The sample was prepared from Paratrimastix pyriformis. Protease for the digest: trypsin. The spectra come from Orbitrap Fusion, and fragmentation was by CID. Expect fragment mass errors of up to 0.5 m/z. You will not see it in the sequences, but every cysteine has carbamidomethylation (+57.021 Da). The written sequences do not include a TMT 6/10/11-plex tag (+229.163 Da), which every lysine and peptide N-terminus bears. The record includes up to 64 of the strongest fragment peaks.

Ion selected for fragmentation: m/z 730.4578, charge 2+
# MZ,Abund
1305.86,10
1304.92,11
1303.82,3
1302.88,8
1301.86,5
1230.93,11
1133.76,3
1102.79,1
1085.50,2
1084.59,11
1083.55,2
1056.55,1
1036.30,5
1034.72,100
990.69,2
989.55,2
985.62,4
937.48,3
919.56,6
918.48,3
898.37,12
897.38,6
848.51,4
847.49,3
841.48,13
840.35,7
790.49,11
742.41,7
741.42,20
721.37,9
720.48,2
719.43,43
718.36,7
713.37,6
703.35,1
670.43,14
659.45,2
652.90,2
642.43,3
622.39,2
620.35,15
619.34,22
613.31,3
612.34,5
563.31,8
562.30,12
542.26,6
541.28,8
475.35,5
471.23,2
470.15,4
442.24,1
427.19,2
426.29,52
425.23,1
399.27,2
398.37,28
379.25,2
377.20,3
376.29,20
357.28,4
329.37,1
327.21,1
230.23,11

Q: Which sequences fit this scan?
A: PVPFAPFVK - 0.99

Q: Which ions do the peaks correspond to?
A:
327.21  b1
376.29  y1
377.20  y1 isotope
398.37  a2
426.29  b2
427.19  b2 isotope
475.35  y2
622.39  y3
642.43  a4
670.43  b4
713.37  a5
719.43  y4
720.48  y4 isotope
721.37  parent-H2O++
741.42  b5
742.41  b5 isotope
790.49  y5
919.56  y6-H2O
937.48  y6
985.62  b7
1034.72  y7
1084.59  b8
1085.50  b8 isotope
1133.76  y8

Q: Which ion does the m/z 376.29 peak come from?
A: The ion y1 accounts for m/z 376.29: the last residue (K), charge 1+.

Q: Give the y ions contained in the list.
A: y1, y2, y3, y4, y5, y6, y7 and y8.

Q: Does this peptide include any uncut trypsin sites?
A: Count: 0.